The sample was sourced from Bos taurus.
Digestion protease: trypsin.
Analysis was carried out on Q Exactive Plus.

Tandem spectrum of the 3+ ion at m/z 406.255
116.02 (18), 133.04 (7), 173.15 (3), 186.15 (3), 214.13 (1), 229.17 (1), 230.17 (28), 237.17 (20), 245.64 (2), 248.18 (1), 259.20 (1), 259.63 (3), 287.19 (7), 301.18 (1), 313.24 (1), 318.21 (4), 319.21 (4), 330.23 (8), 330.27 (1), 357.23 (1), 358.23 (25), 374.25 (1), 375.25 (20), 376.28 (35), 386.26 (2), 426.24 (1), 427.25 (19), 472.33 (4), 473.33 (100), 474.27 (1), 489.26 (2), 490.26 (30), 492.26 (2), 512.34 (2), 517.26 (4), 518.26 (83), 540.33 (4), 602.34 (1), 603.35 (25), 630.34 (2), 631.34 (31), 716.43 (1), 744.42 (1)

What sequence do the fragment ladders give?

The precursor appears at m/z 406.255 with charge 3+; its neutral mass is 1215.743 Da.

b series (read from the N-terminus; start 1.007, a proton):
b1 287.19: +286.18 = G with the terminal +229.16
b2 358.23: +71.04 = A
b3 518.26: +160.03 = C(+57.02)
b4 631.34: +113.08 = L/I
b5 744.42: +113.08 = L/I
Beyond the last b ion, up to the whole peptide (MH+, less water): 454.32 = a gap, perhaps K(+229.16) + P

Together the steps give [TMT6plex]-GAC[Carbamidomethyl]LL[gap 454.32], with each open stretch written as its mass. L is written for L/I.

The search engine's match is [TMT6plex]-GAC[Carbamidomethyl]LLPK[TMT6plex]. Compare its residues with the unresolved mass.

454.32 Da is PK[TMT6plex], whose residues add up to 454.311.
Its calculated mass is 1215.742 Da, and the precursor gives 1215.743.

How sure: secure, 99%
Ions assigned:
* 473.33 = y2
* 518.26 = b3
* 376.28 = y1
* 631.34 = b4
* 490.26 = a3
* 230.17 = cleaved tag
* 358.23 = b2
* 603.35 = a4
* 237.17 = y2^2
* 330.23 = a2
* 133.04 = imm C(cam)
* 287.19 = b1
* 744.42 = b5
* 716.43 = a5
* 259.20 = a1